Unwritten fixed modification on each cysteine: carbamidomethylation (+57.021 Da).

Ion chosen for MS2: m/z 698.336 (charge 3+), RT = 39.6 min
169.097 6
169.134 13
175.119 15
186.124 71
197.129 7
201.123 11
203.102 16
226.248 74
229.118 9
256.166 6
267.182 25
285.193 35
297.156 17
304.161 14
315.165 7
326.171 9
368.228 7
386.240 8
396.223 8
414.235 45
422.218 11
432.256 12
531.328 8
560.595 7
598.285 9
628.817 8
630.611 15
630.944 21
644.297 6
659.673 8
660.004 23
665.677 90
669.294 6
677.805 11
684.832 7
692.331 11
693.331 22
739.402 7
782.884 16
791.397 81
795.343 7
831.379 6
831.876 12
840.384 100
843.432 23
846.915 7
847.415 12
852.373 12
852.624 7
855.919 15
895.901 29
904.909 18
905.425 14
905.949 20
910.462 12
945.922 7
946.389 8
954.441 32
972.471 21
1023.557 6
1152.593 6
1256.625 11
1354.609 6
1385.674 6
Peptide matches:
  GKVEPVEGNLENS(+79.97)EVKER | 99%
PTMs: phosphorylation on S13
Chemical formula: C84H142N25O35P
Calculated mass: 2091.9838 Da
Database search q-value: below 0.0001
Neutral mass: 2091.986 Da
Fragment assignments: 175.119 [y1], 304.161 [y2], 432.256 [y3], 531.328 [y4], 1354.609 [y11], 677.805 [y11²⁺], 840.384 [y14²⁺], 904.909 [y15²⁺], 954.441 [y16²⁺], 186.124 [b2], 285.193 [b3], 414.235 [b4], 739.402 [b7], 910.462 [b9], 1023.557 [b10], 1152.593 [b11], 831.379 [b15²⁺], 843.432 [y7-H3PO4], 422.218 [y7-H3PO4²⁺], 972.471 [y8-H3PO4], 1256.625 [y11-H3PO4], 628.817 [y11-H3PO4²⁺], 669.294 [y11-NH3²⁺], 1385.674 [y12-H3PO4], 693.331 [y12-H3PO4²⁺], 791.397 [y14-H3PO4²⁺], 831.876 [y14-NH3²⁺], 855.919 [y15-H3PO4²⁺], 895.901 [y15-H2O²⁺], 945.922 [y16-NH3²⁺], 169.097 [b2-NH3], 267.182 [b3-H2O], 396.223 [b4-H2O], 386.240 [a4], 665.677 [precursor-H3PO4³⁺], 692.331 [precursor-H2O³⁺], 169.134 [internal PV-CO], 197.129 [internal PV], 201.123 [internal VE-CO], 229.118 [internal VE], 326.171 [internal VEP]

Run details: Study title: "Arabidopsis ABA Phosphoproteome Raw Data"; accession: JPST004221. Sample: Arabidopsis thaliana. Experimental condition: strain: Col-0; genotype: wild type; material: shoot; treatment: abscisic acid (ABA); dose: 50 µM; time: 90 min; extract: phosphopeptide enrichment (HAMMOC). Digest: trypsin. MS instrument: Q Exactive | fragmentation: HCD.